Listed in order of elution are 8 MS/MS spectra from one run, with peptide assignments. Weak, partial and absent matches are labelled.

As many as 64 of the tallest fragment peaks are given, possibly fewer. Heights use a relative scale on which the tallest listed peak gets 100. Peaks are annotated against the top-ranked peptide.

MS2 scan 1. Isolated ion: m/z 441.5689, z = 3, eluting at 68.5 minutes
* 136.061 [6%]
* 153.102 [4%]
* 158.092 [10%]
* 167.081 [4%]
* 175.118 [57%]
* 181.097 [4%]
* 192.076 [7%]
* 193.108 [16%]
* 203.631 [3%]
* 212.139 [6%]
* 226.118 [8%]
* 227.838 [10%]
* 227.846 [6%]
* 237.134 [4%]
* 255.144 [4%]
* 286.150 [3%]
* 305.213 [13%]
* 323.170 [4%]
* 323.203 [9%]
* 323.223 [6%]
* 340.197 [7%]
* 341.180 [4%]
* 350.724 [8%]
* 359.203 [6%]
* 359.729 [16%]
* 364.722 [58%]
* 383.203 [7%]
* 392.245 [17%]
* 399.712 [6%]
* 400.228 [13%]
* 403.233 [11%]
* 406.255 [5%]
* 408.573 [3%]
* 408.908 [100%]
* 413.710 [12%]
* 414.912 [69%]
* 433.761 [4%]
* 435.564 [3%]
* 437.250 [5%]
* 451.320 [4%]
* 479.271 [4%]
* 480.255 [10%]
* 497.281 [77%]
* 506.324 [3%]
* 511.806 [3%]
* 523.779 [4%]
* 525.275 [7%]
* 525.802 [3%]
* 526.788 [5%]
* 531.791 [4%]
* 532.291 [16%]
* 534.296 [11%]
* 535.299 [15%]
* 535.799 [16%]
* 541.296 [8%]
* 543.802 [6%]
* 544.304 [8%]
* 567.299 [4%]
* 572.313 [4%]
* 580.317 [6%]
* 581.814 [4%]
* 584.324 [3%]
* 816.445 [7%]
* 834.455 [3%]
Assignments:
ion	m/z
y1	175.118
y3	400.228
y4	497.281
b1	392.245
b3^2	323.203
b4^2	413.710
y1-17	158.092
y2-17	286.150
y3-17	383.203
y4-18	479.271
y4-17	480.255
y5-98	580.317
b4-98^2	364.722
b7-98^2	525.802
parent-98^3	408.908
parent-18^3	435.564
internal PQ	226.118
internal PPQ	323.170
intact tag	305.213
Top hit: [TMTpro]-SPRT[Phospho]PPQR
Estimated confidence: fairly high
Formula: C47[13C]7H93N16[15N]2O18P
Backbone bonds with an ion: 5 of 7
From protein: UBX domain-containing protein 2B (UBXN2B, Q14CS0)

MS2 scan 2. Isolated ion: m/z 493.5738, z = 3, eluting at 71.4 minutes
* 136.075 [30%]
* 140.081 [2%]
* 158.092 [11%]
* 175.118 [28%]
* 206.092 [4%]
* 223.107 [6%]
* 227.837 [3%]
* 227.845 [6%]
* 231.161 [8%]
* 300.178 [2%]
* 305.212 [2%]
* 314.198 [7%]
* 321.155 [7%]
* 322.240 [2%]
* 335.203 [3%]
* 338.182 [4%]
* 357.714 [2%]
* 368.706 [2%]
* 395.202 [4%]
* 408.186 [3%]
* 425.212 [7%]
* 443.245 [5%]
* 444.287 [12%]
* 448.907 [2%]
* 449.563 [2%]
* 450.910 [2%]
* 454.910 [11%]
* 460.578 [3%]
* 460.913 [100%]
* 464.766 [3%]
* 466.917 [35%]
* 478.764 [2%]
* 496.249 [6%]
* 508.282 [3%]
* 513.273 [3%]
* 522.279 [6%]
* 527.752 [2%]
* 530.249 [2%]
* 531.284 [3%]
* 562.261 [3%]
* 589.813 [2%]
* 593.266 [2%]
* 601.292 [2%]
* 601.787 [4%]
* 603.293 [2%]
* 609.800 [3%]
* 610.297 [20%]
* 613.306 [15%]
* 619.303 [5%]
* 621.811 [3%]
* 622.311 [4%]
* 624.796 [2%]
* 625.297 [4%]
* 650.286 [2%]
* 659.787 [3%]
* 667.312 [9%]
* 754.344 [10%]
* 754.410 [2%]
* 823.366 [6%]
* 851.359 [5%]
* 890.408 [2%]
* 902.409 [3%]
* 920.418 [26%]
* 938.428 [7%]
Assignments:
ion	m/z
y1	175.118
y2	338.182
y3	425.212
y4	496.249
y5	610.297
y6	667.312
y7	754.344
b1^2	231.161
b7^2	527.752
y1-17	158.092
y2-17	321.155
y3-17	408.186
y5-17	593.266
y6-17	650.286
y8-98	823.366
y9-98	920.418
b3-98^2	314.198
b4-98^2	357.714
b6-98^2	443.245
b7-98^2	478.764
b8-98^2	522.279
b8-18^2	562.261
parent-98^3	460.913
imm(Y)	136.075
intact tag	305.212
Top hit: [TMTpro]-RPS[Phospho]SGNASYR
Estimated confidence: high
Formula: C52[13C]7H97N18[15N]2O22P
Backbone bonds with an ion: 8 of 9
From protein: Isoform 6 of Dystonin (DST, Q03001-11)

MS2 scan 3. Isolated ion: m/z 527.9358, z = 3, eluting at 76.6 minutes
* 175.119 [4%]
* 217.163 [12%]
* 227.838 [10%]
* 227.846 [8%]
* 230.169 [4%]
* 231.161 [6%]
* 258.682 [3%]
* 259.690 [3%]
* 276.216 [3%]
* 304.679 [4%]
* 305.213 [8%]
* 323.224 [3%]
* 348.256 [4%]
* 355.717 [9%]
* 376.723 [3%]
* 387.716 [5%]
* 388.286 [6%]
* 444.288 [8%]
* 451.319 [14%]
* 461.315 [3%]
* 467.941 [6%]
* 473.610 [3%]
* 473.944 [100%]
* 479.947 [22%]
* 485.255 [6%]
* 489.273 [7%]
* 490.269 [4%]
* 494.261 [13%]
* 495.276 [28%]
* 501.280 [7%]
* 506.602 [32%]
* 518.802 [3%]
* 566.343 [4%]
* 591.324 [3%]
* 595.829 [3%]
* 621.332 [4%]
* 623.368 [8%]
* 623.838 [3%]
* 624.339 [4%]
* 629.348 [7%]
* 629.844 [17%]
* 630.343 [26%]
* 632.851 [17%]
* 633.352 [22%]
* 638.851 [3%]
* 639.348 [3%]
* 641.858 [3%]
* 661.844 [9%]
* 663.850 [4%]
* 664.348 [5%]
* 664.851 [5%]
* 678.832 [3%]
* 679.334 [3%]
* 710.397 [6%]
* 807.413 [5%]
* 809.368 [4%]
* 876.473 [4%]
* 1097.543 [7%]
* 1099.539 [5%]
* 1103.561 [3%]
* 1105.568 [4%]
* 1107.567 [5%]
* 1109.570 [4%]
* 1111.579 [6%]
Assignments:
ion	m/z
y1	451.319
y2	566.343
y3	623.368
y4	710.397
b1	461.315
b1^2	231.161
b2^2	304.679
y6-98	876.473
b2-17	591.324
b4-98^2	387.716
parent-98^3	495.276
parent-64^3	506.602
intact tag	305.213
Top hit: [TMTpro]-RM[Oxidation]PS[Phospho]SGDK[TMTpro]
Estimated confidence: high
Formula: C50[13C]14H111N14[15N]4O23PS
Backbone bonds with an ion: 6 of 7
From protein: Macrophage immunometabolism regulator (MACIR, Q96GV9)

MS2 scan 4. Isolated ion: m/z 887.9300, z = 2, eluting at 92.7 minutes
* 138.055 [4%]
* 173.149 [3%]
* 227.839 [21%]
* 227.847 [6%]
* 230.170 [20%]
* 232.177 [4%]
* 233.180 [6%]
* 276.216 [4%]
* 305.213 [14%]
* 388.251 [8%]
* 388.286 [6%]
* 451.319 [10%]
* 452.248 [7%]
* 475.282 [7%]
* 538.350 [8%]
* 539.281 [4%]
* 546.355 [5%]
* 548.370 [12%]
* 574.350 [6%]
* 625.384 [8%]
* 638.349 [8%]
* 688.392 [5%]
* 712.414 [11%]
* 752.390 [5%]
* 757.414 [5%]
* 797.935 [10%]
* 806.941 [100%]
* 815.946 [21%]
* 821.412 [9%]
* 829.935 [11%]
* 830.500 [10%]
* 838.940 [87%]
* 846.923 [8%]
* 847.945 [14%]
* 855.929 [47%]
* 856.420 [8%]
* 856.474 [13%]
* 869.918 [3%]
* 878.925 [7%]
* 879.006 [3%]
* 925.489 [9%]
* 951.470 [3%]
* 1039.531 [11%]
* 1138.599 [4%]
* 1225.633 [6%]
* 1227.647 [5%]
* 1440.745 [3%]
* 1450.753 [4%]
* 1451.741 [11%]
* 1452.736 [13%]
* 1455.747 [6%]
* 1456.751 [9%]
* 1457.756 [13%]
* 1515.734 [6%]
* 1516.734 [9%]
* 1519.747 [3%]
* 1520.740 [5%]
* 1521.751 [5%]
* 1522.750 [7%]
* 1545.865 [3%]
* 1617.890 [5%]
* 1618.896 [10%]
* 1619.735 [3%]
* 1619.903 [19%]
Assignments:
ion	m/z
y1	451.319
y2	538.350
y3	625.384
y4	712.414
y6	856.474
b1	452.248
b2	539.281
b3	638.349
b4	752.390
y7-98	925.489
y8-98	1039.531
y9-98	1138.599
y10-98	1225.633
b2-64	475.282
b3-64	574.350
b4-64	688.392
b5-98	821.412
parent-98^2	838.940
parent-64^2	855.929
parent-18^2	878.925
intact tag	305.213
Top hit: [TMTpro]-M[Oxidation]SVNS[Phospho]GSSSSK[TMTpro]
Estimated confidence: fairly high
Formula: C56[13C]14H122N15[15N]4O29PS
Backbone bonds with an ion: 9 of 10
From protein: Cohesin subunit SA-1 (STAG1, Q8WVM7)

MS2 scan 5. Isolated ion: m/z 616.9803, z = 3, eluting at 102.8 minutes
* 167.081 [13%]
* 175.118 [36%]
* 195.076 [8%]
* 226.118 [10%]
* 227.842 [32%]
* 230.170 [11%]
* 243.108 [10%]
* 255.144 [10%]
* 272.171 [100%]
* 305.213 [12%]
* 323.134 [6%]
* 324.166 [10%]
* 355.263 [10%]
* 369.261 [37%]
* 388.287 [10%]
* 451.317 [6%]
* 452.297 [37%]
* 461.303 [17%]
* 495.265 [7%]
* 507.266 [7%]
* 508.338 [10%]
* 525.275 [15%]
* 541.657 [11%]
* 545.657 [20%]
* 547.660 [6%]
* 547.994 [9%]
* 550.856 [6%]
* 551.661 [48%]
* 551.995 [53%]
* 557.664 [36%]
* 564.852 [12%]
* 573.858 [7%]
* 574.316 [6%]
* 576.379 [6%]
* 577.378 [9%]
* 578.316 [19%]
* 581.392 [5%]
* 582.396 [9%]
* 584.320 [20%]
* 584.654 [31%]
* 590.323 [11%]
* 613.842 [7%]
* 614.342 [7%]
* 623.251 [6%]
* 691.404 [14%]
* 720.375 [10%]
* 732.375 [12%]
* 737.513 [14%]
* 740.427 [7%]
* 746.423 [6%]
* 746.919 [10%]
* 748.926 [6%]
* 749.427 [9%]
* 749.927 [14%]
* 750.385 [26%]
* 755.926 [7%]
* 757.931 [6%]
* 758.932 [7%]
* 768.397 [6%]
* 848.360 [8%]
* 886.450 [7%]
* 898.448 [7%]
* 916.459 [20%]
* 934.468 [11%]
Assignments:
ion	m/z
y1	175.118
y2	272.171
y5	623.251
y7	848.360
b1	737.513
b1^2	369.261
b5^2	613.842
y2-17	255.144
y5-98	525.275
y7-98	750.385
b3-98^2	452.297
b5-98^2	564.852
parent-98^3	584.320
intact tag	305.213
parent-98^3 iso1	584.654
b5^2 iso1	614.342
Top hit: [TMTpro]-K[TMTpro]PS[Phospho]PQPSS[Phospho]PR
Estimated confidence: fairly high
Other possibilities: [TMTpro]-K[TMTpro]PS[Phospho]PQPS[Phospho]SPR (very low)
The peaks do not settle the modification site.
Formula: C62[13C]14H129N17[15N]4O27P2
Backbone bonds with an ion: 5 of 9
From protein: Cyclin-K (CCNK, O75909)

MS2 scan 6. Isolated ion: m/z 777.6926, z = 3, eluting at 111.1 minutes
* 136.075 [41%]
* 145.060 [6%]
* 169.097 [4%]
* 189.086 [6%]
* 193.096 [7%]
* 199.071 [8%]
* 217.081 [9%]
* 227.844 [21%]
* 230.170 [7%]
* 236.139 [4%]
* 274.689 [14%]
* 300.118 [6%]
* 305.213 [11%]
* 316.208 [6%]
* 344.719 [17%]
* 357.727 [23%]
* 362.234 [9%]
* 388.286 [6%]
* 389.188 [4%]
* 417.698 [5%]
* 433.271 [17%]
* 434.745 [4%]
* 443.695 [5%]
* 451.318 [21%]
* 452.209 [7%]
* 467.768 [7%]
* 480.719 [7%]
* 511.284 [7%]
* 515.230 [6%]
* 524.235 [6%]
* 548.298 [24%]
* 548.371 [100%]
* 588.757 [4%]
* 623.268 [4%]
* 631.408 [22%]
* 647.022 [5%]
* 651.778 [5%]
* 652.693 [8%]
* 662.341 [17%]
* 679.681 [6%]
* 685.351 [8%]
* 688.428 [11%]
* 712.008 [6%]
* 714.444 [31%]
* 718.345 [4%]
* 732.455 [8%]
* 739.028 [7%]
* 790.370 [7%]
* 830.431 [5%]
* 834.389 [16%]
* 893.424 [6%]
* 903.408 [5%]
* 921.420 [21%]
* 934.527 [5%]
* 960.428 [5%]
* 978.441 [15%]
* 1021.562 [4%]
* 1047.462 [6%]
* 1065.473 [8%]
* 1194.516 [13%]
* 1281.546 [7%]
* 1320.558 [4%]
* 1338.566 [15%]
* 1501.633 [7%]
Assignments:
ion	m/z
y1	451.318
y2	548.371
y2^2	274.689
y4	830.431
b1	362.234
b2	433.271
b3	548.298
b4	662.341
b6	834.389
b7	921.420
b8	978.441
b9	1065.473
b10	1194.516
b11	1281.546
b12	1338.566
b13	1501.633
y3-98	631.408
y3-98^2	316.208
y4-98	732.455
b7-18	903.408
b8-18	960.428
b9-18	1047.462
b12-18	1320.558
a7	893.424
internal GS	145.060
internal SE-28	189.086
internal SE-18	199.071
internal SE	217.081
imm(Y)	136.075
intact tag	305.213
Top hit: [TMTpro]-GADNDGSGSESGYTT[Phospho]PK[TMTpro]
Estimated confidence: high
Formula: C81[13C]14H150N21[15N]4O40P
Backbone bonds with an ion: 14 of 16
From protein: FMR1-interacting protein NUFIP2 (NUFIP2, Q7Z417)

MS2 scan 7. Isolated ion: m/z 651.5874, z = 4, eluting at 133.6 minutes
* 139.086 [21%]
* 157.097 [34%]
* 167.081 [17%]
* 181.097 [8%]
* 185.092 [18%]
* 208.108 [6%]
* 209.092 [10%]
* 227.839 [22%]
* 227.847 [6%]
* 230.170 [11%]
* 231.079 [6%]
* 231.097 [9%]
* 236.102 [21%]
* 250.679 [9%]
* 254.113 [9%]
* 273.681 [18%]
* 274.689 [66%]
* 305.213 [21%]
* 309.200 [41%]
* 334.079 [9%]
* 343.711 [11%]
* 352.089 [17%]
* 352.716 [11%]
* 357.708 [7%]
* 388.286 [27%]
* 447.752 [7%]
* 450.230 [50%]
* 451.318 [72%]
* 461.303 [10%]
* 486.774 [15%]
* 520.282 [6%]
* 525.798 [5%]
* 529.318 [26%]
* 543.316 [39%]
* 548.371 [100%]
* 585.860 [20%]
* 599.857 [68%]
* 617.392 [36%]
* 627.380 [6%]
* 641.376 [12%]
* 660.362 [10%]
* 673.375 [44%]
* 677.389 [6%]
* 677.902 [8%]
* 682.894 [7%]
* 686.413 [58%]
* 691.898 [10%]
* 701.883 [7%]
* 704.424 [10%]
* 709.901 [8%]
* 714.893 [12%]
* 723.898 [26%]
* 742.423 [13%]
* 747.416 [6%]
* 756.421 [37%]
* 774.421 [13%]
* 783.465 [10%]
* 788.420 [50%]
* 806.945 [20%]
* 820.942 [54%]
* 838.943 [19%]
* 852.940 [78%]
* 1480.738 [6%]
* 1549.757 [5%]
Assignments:
ion	m/z
y1	451.318
y2	548.371
y2^2	274.689
y5^2	450.230
b3	677.389
b6^2	486.774
b7^2	543.316
b8^2	599.857
b9^2	673.375
b10^2	723.898
b11^2	788.420
b12^2	852.940
y3-98	617.392
y3-98^2	309.200
y4-98	704.424
y4-98^2	352.716
b3-17	660.362
b10-18^2	714.893
internal PS-28	157.097
internal PS-18	167.081
internal PS	185.092
internal TE	231.097
internal PSS[Phospho]-18	334.079
internal PSS[Phospho]	352.089
intact tag	305.213
Top hit: [TMTpro]-SERPPTILM[Oxidation]TEEPSS[Phospho]PK[TMTpro]
Estimated confidence: high
Formula: C97[13C]14H186N23[15N]4O39PS
Backbone bonds with an ion: 10 of 16
From protein: F-actin-uncapping protein LRRC16A (CARMIL1, Q5VZK9)

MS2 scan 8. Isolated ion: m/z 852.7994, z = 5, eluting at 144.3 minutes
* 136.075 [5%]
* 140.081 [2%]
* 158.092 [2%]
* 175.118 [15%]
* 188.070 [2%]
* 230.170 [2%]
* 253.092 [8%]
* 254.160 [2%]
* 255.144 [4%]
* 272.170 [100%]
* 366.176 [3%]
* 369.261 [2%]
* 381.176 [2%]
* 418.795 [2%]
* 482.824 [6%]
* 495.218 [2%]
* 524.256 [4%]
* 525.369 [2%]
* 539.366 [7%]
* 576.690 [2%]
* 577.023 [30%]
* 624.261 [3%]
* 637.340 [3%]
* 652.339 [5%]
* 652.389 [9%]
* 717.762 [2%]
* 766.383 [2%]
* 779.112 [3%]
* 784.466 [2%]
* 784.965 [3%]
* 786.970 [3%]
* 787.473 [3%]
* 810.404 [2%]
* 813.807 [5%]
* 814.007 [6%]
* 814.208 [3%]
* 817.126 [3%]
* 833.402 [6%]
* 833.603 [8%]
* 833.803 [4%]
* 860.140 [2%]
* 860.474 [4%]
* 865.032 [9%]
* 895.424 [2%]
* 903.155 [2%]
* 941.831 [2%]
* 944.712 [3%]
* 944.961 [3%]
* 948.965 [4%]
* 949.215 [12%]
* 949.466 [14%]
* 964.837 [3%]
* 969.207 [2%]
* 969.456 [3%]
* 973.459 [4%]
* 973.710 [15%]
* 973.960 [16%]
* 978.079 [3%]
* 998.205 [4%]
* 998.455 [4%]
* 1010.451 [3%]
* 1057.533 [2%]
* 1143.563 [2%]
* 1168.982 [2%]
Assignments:
ion	m/z
y1	175.118
y2	272.170
y4	524.256
y5	637.340
y6	766.383
y7	895.424
y8	1010.451
b1^2	369.261
b2^2	418.795
b3^2	482.824
b4^2	539.366
b10^2	865.032
b10^3	577.023
b12^2	978.079
b12^3	652.389
b14^3	717.762
y1-17	158.092
y2-18	254.160
y2-17	255.144
internal HD	253.092
internal IHD	366.176
internal EIHD	495.218
internal PVSRPD	652.339
imm(Y)	136.075
Top hit: [TMTpro]-K[TMTpro]VQIPVSRPDPEPVS[Phospho]DNEEDS[Phospho]YDEEIHDPR
Estimated confidence: low
Other possibilities: [TMTpro]-K[TMTpro]VQIPVSRPDPEPVS[Phospho]DNEEDSY[Phospho]DEEIHDPR (very low); [TMTpro]-K[TMTpro]VQIPVSRPDPEPVSDNEEDS[Phospho]Y[Phospho]DEEIHDPR (very low)
The peaks do not settle the modification site.
From protein: Tight junction protein 1 (TJP1, Q07157)

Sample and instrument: Organism of origin: Homo sapiens. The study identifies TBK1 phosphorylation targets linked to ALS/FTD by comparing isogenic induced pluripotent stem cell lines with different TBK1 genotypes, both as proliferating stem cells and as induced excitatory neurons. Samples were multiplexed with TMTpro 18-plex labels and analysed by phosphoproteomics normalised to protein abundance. Cell pellets lysed in guanidine HCl, reduced, alkylated, LysC/trypsin digested, TMTpro 18-plex labelled and pooled; TiO2 phosphopeptide enrichment with flow-through kept; high-pH reversed-phase fractionation; Orbitrap LC-MS/MS with HCD MS2. Conditions of this sample: method: TMTpro 18-plex, Orbitrap HCD MS2. Protease used: trypsin. Ions fragmented via HCD.